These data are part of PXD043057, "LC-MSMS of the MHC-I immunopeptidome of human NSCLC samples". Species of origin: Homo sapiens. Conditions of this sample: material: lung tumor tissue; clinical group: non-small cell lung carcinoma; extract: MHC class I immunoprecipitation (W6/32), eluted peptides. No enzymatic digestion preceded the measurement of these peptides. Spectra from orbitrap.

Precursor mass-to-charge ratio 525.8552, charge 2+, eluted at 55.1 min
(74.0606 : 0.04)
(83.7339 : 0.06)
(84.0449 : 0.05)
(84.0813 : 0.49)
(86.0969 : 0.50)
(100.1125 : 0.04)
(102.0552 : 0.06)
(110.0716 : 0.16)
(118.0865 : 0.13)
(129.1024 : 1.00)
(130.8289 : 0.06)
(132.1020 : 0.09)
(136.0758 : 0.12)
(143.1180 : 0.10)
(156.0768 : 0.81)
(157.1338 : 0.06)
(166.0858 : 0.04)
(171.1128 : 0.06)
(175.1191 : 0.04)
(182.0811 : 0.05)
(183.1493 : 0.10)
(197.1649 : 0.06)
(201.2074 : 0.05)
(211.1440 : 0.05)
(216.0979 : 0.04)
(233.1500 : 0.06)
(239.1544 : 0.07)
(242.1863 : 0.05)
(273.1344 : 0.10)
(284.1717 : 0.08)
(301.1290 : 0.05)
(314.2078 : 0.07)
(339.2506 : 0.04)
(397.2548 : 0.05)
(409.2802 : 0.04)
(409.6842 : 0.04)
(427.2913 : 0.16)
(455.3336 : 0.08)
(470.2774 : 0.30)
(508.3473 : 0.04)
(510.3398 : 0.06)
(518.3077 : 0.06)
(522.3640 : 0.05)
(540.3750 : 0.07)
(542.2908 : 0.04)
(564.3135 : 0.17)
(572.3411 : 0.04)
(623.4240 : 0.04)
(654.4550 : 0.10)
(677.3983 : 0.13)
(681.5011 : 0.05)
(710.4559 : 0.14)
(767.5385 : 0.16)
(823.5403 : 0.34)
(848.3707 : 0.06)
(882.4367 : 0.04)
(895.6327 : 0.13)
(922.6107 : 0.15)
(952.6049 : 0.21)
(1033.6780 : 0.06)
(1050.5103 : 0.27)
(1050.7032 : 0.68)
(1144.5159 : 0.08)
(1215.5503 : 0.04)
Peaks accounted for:
156.0768	y1
284.1717	y2
397.2548	y3
510.3398	y4
623.4240	y5
710.4559	y6
823.5403	y7
922.6107	y8
654.4550	b6
767.5385	b7
895.6327	b8
211.1440	b2-NH3
1050.7032	precursor
314.2078	internal LSI
427.2913	internal LSIL
84.0813	immonium K-NH3
86.0969	immonium L/I
110.0716	immonium H
Best match: KVLSILLKH
Confidence: high, 99%
PTMs: none
Calculated mass: 1049.6961 Da
Precursor error: -0.2 ppm
Share of listed intensity explained: 48%
Protein's organism: Homo sapiens
Observed mass: 1049.696 Da
Residues whose order the peaks leave open: none